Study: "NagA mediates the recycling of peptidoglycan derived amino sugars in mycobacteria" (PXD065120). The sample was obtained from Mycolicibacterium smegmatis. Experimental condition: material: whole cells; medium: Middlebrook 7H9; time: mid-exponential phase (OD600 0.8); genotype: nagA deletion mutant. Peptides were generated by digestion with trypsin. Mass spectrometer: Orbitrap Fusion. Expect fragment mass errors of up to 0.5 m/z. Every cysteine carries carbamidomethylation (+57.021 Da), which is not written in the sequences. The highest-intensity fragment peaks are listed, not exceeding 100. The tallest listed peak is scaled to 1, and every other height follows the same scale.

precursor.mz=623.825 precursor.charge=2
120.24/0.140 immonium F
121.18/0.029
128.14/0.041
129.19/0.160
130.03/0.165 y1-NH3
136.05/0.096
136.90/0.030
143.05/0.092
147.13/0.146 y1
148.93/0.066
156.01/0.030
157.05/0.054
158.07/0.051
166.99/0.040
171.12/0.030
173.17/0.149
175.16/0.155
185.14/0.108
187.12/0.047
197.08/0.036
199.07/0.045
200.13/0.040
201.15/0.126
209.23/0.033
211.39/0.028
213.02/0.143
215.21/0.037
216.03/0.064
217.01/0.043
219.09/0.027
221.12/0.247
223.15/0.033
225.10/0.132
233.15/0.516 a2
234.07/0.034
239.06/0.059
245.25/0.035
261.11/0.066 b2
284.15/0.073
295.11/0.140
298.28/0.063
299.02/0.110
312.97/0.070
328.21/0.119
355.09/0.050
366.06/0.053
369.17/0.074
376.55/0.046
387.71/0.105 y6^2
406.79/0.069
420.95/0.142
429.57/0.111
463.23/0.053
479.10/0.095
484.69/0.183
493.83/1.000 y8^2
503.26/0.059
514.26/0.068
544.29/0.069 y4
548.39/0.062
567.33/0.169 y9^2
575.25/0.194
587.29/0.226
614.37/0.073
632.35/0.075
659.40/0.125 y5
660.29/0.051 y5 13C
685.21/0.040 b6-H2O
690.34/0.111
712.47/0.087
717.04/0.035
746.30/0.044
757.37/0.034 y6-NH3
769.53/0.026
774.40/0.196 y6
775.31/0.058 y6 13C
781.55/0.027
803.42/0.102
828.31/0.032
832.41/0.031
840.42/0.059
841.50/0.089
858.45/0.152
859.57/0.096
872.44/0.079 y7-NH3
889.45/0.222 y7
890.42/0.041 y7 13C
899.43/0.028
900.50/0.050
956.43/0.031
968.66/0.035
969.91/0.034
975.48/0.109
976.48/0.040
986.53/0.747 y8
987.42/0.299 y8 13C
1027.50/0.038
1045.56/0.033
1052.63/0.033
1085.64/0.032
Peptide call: LFPDDDRLQK
P(correct): 0.99
Not ruled out: none close
Modifications: none
Chemical formula: C55H87N15O18
Monoisotopic mass: 1245.6354 Da
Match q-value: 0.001
Protein: Urocanate hydratase (hutU, A0QRN3)
Order taken from the database: R7-Q9